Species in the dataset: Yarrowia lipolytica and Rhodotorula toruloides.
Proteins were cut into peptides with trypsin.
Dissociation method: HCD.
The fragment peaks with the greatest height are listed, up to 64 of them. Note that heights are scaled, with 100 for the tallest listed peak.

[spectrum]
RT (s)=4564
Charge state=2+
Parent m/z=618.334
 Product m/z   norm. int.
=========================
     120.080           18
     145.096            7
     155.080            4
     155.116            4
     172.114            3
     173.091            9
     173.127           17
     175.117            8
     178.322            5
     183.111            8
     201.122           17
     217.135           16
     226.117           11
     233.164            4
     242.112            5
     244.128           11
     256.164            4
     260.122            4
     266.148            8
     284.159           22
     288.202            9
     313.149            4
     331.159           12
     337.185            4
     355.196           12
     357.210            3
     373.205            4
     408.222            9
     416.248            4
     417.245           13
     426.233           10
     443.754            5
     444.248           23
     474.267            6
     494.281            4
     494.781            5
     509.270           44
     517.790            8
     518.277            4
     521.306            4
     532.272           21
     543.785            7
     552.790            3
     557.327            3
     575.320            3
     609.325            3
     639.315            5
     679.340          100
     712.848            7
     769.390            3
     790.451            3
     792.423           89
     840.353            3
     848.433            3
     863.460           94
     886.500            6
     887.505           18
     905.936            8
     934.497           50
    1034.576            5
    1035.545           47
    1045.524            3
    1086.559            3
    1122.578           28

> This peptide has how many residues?
A total of 11 residues.

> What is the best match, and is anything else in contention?
LSTAAIFDELR
Reliability: high
Runners-up: none found

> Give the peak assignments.
679.340  y5
863.460  y7
792.423  y6
934.497  y8
1035.545  y9
509.270  y9-H2O++
1122.578  y10
444.248  b5
284.159  b3-H2O
532.272  y4
120.080  imm F
201.122  b2
173.127  a2
417.245  y3
355.196  b4-H2O
331.159  STAA internal
226.117  TAA-H2O internal
244.128  TAA internal
426.233  b5-H2O
288.202  y2
173.091  TA internal
175.117  y1
183.111  b2-H2O
145.096  TA-CO internal
242.112  STA-H2O internal
416.248  a5
518.277  y9++
256.164  AAI internal
373.205  b4
155.080  TA-H2O internal
260.122  STA internal
357.210  TAAI internal
609.325  prec-H2O++
557.327  b6
552.790  y10-H2O++